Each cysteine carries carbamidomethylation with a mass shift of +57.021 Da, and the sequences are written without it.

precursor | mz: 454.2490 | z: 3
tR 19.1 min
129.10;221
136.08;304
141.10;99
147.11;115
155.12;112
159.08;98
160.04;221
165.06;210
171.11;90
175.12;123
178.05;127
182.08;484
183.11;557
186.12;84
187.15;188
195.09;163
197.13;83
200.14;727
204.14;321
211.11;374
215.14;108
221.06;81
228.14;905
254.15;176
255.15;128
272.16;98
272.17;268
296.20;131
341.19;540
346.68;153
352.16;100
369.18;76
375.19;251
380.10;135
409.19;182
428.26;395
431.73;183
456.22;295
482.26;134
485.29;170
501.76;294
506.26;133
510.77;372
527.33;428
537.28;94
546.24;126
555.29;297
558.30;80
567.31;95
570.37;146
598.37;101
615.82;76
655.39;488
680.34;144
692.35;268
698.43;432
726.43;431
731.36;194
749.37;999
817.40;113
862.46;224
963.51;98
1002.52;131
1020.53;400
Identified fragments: 129.10 = y(1)-H2O; 147.11 = y(1); 159.08 = int. GT; 171.11 = int. IG; 186.12 = y(2)-H2O; 187.15 = int. TI-CO; 195.09 = int. GH; 197.13 = int. TI-H2O; 200.14 = a(2); 204.14 = y(2); 211.11 = b(2)-NH3; 215.14 = int. TI; 228.14 = b(2); 254.15 = int. IGT-H2O; 272.16 = int. IGT; 341.19 = y(3); 346.68 = y(6)++; 352.16 = int. HVD; 375.19 = y(7)++; 409.19 = int. GHVD; 431.73 = y(8)++; 456.22 = y(4); 482.26 = y(9)++; 501.76 = y(10)-H2O++; 510.77 = y(10)++; 537.28 = y(5)-H2O; 555.29 = y(5); 558.30 = y(11)-H2O++; 567.31 = y(11)++; 615.82 = y(12)-NH3++; 692.35 = y(6); 731.36 = y(7)-H2O; 749.37 = y(7); 862.46 = y(8); 963.51 = y(9); 1002.52 = y(10)-H2O; 1020.53 = y(10)
Match: LNIGTIGHVDHGK
Assignment confidence: firm, 99%
PTMs: none
Chemical formula: C59H97N19O18
Theoretical neutral mass: 1359.7259 Da
Bond coverage: 11 of 12
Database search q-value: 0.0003
Neutral mass: 1359.725 Da

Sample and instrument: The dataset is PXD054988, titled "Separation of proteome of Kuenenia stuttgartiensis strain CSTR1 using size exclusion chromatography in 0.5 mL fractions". The sample material stems from Candidatus Kuenenia stuttgartensis. Experimental condition: run type: fraction series; strain: CSTR1; material: cell extract; extract: size exclusion fraction F18 (0.5 mL); fraction: F18. Digestion enzyme: trypsin. Instrument used: Orbitrap Fusion. Fragmentation used: HCD.